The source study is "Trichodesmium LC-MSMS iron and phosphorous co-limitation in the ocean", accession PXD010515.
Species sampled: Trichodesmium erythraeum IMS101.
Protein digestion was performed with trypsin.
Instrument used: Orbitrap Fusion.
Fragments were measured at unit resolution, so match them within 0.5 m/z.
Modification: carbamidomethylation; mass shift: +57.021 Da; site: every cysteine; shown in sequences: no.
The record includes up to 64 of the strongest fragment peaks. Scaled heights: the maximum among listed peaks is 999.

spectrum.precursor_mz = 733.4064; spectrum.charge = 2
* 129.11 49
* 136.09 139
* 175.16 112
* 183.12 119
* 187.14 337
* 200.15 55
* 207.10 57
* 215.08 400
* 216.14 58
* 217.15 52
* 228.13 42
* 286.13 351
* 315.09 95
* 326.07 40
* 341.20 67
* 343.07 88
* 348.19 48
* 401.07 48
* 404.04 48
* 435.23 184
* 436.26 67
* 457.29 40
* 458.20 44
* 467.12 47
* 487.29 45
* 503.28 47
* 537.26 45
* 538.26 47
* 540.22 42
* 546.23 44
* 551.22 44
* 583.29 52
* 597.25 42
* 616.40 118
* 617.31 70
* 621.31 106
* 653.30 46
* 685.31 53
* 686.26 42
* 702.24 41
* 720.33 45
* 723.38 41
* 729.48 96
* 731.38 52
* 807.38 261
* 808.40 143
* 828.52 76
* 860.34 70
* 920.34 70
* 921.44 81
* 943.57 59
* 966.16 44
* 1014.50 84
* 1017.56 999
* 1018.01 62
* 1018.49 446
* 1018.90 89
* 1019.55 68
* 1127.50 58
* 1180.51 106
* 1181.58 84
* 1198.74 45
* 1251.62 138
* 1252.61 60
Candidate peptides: {"TLAYPISVADFLR": 0.99}
PTMs: none; Molecular formula: C69H108N16O19; Mass error: +0.4 ppm; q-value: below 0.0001; From protein: Formamidopyrimidine-DNA glycosylase (mutM, Q117D2); Position in protein: 33-45; Organism: Trichodesmium erythraeum; Residues the ladder does not order: T1-L2, A9-D10, F11-L12
Ion assignments:
* 129.11 49 <?>
* 136.09 139 <imm Y>
* 175.16 112 <y1>
* 183.12 119 <?>
* 187.14 337 <a2>
* 200.15 55 <?>
* 207.10 57 <?>
* 215.08 400 <b2>
* 216.14 58 <?>
* 217.15 52 <?>
* 228.13 42 <?>
* 286.13 351 <b3>
* 315.09 95 <?>
* 326.07 40 <?>
* 341.20 67 <?>
* 343.07 88 <?>
* 348.19 48 <?>
* 401.07 48 <?>
* 404.04 48 <?>
* 435.23 184 <y3>
* 436.26 67 <y3 M+1>
* 457.29 40 <?>
* 458.20 44 <?>
* 467.12 47 <?>
* 487.29 45 <?>
* 503.28 47 <?>
* 537.26 45 <?>
* 538.26 47 <?>
* 540.22 42 <?>
* 546.23 44 <b5>
* 551.22 44 <?>
* 583.29 52 <?>
* 597.25 42 <?>
* 616.40 118 <?>
* 617.31 70 <?>
* 621.31 106 <y5>
* 653.30 46 <?>
* 685.31 53 <?>
* 686.26 42 <?>
* 702.24 41 <?>
* 720.33 45 <y6>
* 723.38 41 <?>
* 729.48 96 <?>
* 731.38 52 <?>
* 807.38 261 <y7>
* 808.40 143 <y7 M+1>
* 828.52 76 <?>
* 860.34 70 <?>
* 920.34 70 <?>
* 921.44 81 <?>
* 943.57 59 <?>
* 966.16 44 <?>
* 1014.50 84 <b10-17>
* 1017.56 999 <y9>
* 1018.01 62 <?>
* 1018.49 446 <?>
* 1018.90 89 <?>
* 1019.55 68 <?>
* 1127.50 58 <?>
* 1180.51 106 <y10>
* 1181.58 84 <y10 M+1>
* 1198.74 45 <?>
* 1251.62 138 <y11>
* 1252.61 60 <y11 M+1>